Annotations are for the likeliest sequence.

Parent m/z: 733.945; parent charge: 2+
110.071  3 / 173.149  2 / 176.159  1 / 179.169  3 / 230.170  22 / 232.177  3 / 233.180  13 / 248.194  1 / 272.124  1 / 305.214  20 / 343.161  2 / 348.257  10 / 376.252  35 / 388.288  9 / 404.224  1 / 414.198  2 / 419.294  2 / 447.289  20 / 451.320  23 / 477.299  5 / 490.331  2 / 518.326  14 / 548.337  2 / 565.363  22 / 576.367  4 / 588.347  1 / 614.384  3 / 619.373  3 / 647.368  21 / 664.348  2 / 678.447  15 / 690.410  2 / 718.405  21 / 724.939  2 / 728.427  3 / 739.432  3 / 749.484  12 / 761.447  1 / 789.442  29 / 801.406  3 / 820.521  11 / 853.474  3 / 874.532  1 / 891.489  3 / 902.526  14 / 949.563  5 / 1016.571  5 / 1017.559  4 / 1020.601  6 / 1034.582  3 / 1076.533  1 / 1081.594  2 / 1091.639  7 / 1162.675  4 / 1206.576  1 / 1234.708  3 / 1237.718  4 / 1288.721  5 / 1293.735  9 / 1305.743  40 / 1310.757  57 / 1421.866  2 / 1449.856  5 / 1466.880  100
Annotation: int(AAE) at 272.124, cleaved tag at 305.214, int(AAEA) at 343.161, a_1 at 348.257, b_1 at 376.252, a_2 at 419.294, b_2 at 447.289, y_1 at 451.320, a_3 at 490.331, b_3 at 518.326, y_2-NH3 at 548.337, y_2 at 565.363, a_4 at 619.373, b_4 at 647.368, y_3 at 678.447, a_5 at 690.410, b_5 at 718.405, precursor-H2O++ at 724.939, y_4 at 749.484, a_6 at 761.447, b_6 at 789.442, y_5 at 820.521, a_7 at 874.532, b_7 at 902.526, y_6 at 949.563, b_8 at 1016.571, b_8 iso1 at 1017.559, y_7 at 1020.601, y_8 at 1091.639, precursor at 1466.880
Best hit: [TMTpro]-AAAEAALNK[TMTpro]
Probability: 99%
Cleavages seen: 8 of 8; Precursor neutral mass: 1465.875 Da; Order taken from the database: none

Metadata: Origin (species): Python bivittatus. The sample: material: heart ventricle tissue; mixed: pooled feeding timepoints (TMT multiplex). Digestion protease: trypsin. Note that the instrument was Q Exactive HF-X. Note that fragments of known charge are reported as if singly charged.